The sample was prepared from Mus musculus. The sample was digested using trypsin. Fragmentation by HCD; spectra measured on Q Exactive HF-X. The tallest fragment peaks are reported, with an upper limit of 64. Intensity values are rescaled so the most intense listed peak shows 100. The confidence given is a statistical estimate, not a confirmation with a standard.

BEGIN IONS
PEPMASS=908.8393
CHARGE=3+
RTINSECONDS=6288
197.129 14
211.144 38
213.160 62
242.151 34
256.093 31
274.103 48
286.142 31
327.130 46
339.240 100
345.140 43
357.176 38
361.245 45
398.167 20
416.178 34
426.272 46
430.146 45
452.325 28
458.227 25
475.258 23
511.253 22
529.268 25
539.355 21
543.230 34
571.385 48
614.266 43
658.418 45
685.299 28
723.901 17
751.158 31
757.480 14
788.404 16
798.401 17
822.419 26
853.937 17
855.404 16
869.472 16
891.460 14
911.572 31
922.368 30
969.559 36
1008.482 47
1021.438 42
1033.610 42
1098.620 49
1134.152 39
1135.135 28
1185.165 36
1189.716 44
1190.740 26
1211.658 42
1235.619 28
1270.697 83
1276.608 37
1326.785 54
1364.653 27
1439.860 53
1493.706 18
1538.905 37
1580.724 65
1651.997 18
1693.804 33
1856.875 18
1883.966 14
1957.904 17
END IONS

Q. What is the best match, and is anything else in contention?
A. AIGDTAMQDGLLVLHYGLVVSPLKIT, 0.99

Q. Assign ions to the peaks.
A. 339.240 internal PLK | 1270.697 y24++ | 1326.785 y12 | 1439.860 y13 | 1098.620 y20++ | 274.103 internal GDT | 571.385 y5 | 426.272 internal SPLK | 658.418 y6 | 361.245 y3 | 1189.716 y11 | 345.140 internal GDTA | 1134.152 y21++ | 357.176 b4 | 1538.905 y14 | 242.151 b3 | 911.572 y17++ | 286.142 internal IGD | 256.093 internal GDT-H2O | 452.325 internal PLKI | 458.227 b5 | 529.268 b6 | 511.253 b6-H2O | 1651.997 y15 | 757.480 y7

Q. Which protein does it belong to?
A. Polycomb group RING finger protein 6 (Pcgf6, Q99NA9), residues 328 to 353.

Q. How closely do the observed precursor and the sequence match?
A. Expected m/z 908.8383; deviation +1.1 ppm.

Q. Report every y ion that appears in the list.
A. y3, y5, y6, y7, y11, y12, y13, y14, y15, y17, y20, y21 and y24.